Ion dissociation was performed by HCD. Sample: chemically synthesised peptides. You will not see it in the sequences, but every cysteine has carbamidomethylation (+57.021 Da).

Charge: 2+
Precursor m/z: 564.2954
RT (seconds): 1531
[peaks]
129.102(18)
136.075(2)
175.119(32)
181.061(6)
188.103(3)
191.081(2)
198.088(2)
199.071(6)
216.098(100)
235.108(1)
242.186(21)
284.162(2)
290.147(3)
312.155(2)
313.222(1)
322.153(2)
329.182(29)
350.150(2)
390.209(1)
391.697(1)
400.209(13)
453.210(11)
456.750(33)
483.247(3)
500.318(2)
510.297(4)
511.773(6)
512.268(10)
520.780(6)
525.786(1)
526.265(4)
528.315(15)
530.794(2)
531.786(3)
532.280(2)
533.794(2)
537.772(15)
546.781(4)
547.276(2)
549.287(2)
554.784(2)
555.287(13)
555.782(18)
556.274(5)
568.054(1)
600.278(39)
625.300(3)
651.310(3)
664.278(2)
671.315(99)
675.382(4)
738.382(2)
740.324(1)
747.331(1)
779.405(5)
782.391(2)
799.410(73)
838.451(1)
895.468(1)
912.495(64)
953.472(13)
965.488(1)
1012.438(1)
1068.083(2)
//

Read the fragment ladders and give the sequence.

A neutral mass of 1126.576 Da follows from the precursor at m/z 564.2954 with charge 2+.

The y series goes from the C-terminus, and its starting value is water plus a proton (19.018):
y1 175.119: +156.101 = R
y2 290.147: +115.028 = D
y3 453.210: +163.063 = Y
y4 600.278: +147.068 = F
y5 671.315: +71.037 = A
y6 799.410: +128.095 = K
y7 912.495: +113.085 = L/I
Delta (MH+ - last y): 215.09 = a gap that fits N + T, or Q + S (order open)

b series, reading in from the N-terminus, initial value a proton (1.007):
b2 216.098: +215.091 = a gap that fits N + T, or Q + S (order open)
b3 329.182: +113.084 = L/I
b5 528.315: +199.133 = a gap that fits A + K (order open)
b6 675.382: +147.067 = F
b7 838.451: +163.069 = Y
b8 953.472: +115.021 = D
Delta (MH+ - H2O - last b): 156.10 = R

Result: <gap 215.091>LKAFYDR, incomplete where a mass is shown. Leu and Ile weigh the same, so both are written L.

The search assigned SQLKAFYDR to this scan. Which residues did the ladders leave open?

The gap of 215.091 is SQ, calculated 215.091.
Calculated mass 1126.577 Da; observed 1126.576 Da.

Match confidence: confident
Annotation: y(1)+ 175.119, y(2)+ 290.147, y(3)+ 453.210, y(4)+ 600.278, y(5)+ 671.315, y(6)+ 799.410, y(6)++ 400.209, y(7)+ 912.495, y(7)++ 456.750, y(8)++ 520.780, b(2)+ 216.098, b(3)+ 329.182, b(5)+ 528.315, b(6)+ 675.382, b(7)+ 838.451, b(8)+ 953.472, y(6)-NH3++ 391.697, y(7)-NH3+ 895.468, y(8)-H2O++ 511.773, y(8)-NH3++ 512.268, b(2)-H2O+ 198.088, b(2)-NH3+ 199.071, b(3)-NH3+ 312.155, a(2)+ 188.103, a(5)+ 500.318, precursor-H2O++ 555.287, precursor-NH3++ 555.782, LK internal 242.186, LKA internal 313.222, imm(Y) 136.075